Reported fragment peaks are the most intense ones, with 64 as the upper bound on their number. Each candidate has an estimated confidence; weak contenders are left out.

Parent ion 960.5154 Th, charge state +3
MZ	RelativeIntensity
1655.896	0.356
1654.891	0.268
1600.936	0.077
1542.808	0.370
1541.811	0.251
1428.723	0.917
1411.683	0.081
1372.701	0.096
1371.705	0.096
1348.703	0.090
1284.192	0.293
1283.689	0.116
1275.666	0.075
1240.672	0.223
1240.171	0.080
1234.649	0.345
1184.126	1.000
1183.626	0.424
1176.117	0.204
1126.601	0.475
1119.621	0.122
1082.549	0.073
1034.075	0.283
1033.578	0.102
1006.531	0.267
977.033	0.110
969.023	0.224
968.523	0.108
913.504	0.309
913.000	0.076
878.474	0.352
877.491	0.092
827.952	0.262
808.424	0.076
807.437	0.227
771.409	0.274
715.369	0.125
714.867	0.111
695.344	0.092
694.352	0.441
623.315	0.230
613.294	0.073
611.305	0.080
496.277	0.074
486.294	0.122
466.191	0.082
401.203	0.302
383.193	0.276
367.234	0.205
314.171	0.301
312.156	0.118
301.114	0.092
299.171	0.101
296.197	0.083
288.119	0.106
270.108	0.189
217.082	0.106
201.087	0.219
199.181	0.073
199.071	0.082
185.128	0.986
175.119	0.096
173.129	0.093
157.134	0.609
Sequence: LAESLNGELQAVLIGHDLQALAAETFR
Chance of being right: 99%
Mods: none
Bond coverage: 21 of 26
Species: Candidatus Thiodictyon
Measured neutral mass: 2878.524 Da
Residues the ladder does not order: L1-A2, G7-E8, A23-F26
What each peak is:
157.13 a2
175.12 y1
185.13 b2
199.07 internal ES-H2O
201.09 internal AE
217.08 internal ES
270.11 internal AES-H2O
288.12 internal AES
299.17 internal QAV
301.11 internal NGE
314.17 b3
383.19 b4-H2O
401.20 b4
496.28 b5-H2O
611.31 b6-NH3
623.32 y5
694.35 y6
714.87 y13(2+)
715.37 y13(2+) iso1
771.41 y14(2+)
807.44 y7
827.95 y15(2+)
877.49 y16(2+)
878.47 y8
913.00 y17(2+)
968.52 y18-NH3(2+)
969.02 y18-NH3(2+) iso1
977.03 y18(2+)
1006.53 y9
1033.58 y19(2+)
1119.62 y10
1126.60 y21(2+)
1183.63 y22(2+)
1184.13 y22(2+) iso1
1234.65 y11
1240.17 y23(2+)
1240.67 y23(2+) iso1
1283.69 y24(2+)
1284.19 y24(2+) iso1
1371.71 y12
1372.70 y12 iso1
1411.68 y13-NH3
1428.72 y13
1541.81 y14
1542.81 y14 iso1
1654.89 y15
1655.90 y15 iso1

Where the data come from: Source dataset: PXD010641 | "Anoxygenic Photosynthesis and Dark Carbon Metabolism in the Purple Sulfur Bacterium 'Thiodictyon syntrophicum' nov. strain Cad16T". Sample: Candidatus Thiodictyon syntrophicum str. Cad16. Digestion of the proteins employed trypsin. Acquisition details: instrument Q Exactive, fragmentation HCD.